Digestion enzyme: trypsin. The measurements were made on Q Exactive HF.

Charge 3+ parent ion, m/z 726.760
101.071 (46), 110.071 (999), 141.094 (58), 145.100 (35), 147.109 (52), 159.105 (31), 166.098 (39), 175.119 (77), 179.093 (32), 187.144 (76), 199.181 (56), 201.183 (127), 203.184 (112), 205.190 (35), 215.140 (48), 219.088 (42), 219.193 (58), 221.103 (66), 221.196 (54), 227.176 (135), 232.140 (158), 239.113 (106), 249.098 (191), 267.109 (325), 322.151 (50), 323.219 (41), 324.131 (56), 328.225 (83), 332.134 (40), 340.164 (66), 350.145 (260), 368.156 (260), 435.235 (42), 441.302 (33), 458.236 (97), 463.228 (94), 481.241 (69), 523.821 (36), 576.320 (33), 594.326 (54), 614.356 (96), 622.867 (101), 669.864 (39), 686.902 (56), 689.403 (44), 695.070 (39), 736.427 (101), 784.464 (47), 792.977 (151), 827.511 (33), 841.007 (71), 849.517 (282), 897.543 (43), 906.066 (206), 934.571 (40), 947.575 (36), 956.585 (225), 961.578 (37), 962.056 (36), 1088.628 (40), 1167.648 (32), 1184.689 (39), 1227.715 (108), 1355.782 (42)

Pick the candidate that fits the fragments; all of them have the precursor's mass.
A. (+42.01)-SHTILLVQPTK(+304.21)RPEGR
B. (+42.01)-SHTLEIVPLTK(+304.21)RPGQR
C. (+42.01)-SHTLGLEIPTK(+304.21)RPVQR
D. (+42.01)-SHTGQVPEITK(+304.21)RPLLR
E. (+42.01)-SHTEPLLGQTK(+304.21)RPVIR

Result: A, (+42.01)-SHTILLVQPTK(+304.21)RPEGR. Matches (b and y ions) = 14 for A, 7 for B, 7 for C, 5 for D and 5 for E.

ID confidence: confident, 99%
What each peak is:
175.12 → y1
232.14 → y2
458.24 → y4
523.82 → y6 2+
622.87 → y8 2+
686.90 → y9 2+
792.98 → y11 2+
849.52 → y12 2+
906.07 → y13 2+
956.59 → y14 2+
267.11 → b2
368.16 → b3
481.24 → b4
594.33 → b5
1227.72 → y8-NH3
614.36 → y8-NH3 2+
1355.78 → y9-NH3
784.46 → y11-NH3 2+
841.01 → y12-NH3 2+
897.54 → y13-NH3 2+
947.58 → y14-H2O 2+
249.10 → b2-H2O
350.15 → b3-H2O
463.23 → b4-H2O
576.32 → b5-H2O
689.40 → b6-H2O
239.11 → a2
340.16 → a3
187.14 → TI-CO internal
199.18 → IL-CO internal
215.14 → TI internal
227.18 → IL internal
328.23 → TIL internal
101.07 → imm Q
110.07 → imm H